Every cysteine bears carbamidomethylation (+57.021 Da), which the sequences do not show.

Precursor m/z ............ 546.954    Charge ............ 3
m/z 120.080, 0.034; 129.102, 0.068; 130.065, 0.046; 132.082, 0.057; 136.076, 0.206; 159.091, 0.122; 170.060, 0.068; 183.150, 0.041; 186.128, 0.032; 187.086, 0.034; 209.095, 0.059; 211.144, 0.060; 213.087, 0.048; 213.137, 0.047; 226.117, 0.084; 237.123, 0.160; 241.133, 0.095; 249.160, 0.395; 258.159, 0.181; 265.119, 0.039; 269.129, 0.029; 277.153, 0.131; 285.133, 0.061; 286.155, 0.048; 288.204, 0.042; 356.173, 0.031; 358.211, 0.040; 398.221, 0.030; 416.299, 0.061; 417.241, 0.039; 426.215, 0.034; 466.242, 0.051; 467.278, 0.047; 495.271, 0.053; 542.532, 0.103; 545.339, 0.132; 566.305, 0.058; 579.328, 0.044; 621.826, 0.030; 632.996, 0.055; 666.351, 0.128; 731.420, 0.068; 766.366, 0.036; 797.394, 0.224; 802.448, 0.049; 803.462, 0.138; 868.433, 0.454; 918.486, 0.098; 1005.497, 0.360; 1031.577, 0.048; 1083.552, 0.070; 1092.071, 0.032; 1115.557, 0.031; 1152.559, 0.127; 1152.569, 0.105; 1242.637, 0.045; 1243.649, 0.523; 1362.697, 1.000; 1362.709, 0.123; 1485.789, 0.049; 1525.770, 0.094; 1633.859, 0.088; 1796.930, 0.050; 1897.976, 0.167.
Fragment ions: y3 (466.242) | y4 (579.328) | y5 (666.351) | y6 (797.394) | y7 (868.433) | y8 (1005.497) | y9 (1152.559) | y11 (1362.697) | y12 (1525.770) | b2 (277.153) | y7-NH3++ (426.215) | a2 (249.160) | int PL-CO (183.150) | int PL (211.144) | int FH (285.133) | int FHA (356.173) | int PLF (358.211) | int LFH (398.221) | int PLFH (495.271) | int PLFHA (566.305) | F immonium (120.080) | Y immonium (136.076)
Interpretation: IYPLFHAMSLQYR, 99%
Formula: C78H115N19O18S; Explained intensity: 51%; Bond coverage: 9 of 12; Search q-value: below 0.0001; Taxon: Sus scrofa; Measured neutral mass: 1637.840 Da; Stretches of unproven order: P3-L4, Q11-R13

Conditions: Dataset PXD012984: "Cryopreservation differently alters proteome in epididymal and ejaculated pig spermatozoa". The sample analysed here came from Sus scrofa domesticus. Conditions of this sample: material: spermatozoa. Digest: trypsin. The spectra were recorded on TripleTOF 5600.